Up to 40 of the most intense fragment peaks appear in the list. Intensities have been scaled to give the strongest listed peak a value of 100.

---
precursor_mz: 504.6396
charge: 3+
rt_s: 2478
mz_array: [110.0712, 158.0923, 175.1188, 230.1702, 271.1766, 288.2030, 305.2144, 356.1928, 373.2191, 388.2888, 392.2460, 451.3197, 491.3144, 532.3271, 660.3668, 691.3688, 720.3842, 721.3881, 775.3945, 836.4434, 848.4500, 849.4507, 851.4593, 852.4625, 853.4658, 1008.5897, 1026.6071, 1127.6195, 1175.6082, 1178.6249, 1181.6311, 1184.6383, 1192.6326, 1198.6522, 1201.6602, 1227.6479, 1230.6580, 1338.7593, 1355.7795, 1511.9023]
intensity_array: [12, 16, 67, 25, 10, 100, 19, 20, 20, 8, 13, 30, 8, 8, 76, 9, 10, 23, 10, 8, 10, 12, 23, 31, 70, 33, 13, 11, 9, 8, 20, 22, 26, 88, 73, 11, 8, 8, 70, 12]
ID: (+304.21)-K(+304.21)DSSLPTR (prob. 99%)
Mods: a TMTpro tag on the N-terminus and a TMTpro tag on K1; Chemical formula: C53[13C]14H116N14[15N]4O20; Calculated monoisotopic mass: 1510.8964 Da; Bond coverage: 5 of 7; Protein match: Protein PRRC2C (Prrc2c, Q3TLH4); Residues: 1134-1141
Ions assigned:
- y1-NH3, 158.0923
- y1, 175.1188
- cleaved tag, 305.2144
- y3-NH3, 356.1928
- y3, 373.2191
- y6, 660.3668
- y7, 775.3945
- b4-H2O, 1008.5897
- b4, 1026.6071
- prec, 1511.9023

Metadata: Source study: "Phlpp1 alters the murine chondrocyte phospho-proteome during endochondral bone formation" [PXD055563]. Organism: Mus musculus. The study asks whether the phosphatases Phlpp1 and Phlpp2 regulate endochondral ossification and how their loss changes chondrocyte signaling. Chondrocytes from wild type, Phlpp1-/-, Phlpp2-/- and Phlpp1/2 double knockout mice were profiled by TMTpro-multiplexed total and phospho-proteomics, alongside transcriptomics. The sample: material: chondrocytes; extract: total protein (unenriched); fraction: 08. Enzyme: trypsin. The instrument in this experiment was Orbitrap Fusion Lumos.